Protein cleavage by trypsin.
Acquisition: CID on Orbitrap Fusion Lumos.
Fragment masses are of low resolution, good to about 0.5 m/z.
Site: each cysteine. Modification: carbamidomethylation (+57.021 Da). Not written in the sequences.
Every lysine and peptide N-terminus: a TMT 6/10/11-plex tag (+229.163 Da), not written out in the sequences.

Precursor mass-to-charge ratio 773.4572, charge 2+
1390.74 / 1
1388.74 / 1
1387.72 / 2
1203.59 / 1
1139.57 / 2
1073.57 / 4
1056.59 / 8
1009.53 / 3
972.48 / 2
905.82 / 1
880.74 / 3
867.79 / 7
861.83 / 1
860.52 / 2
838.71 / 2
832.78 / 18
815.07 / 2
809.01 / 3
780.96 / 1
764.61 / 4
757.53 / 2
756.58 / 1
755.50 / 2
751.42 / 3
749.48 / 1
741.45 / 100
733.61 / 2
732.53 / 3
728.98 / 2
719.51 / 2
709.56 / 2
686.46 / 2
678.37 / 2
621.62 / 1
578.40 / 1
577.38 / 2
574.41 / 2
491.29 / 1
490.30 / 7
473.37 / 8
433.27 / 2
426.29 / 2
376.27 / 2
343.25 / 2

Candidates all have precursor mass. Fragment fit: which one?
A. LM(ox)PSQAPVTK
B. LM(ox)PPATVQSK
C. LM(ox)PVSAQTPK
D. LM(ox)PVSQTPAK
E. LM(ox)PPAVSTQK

C fits best. b and y ions matched: 5 for A, 6 for B, 11 for C, 7 for D and 6 for E.

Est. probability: 99%
Assigned peaks: 376.27 = y1 | 473.37 = y2 | 574.41 = y3 | 860.52 = y6 | 343.25 = b1 | 490.30 = b2 | 686.46 = b4 | 1073.57 = b8 | 764.61 = parent-H2O^2 | 491.29 = b2 isotope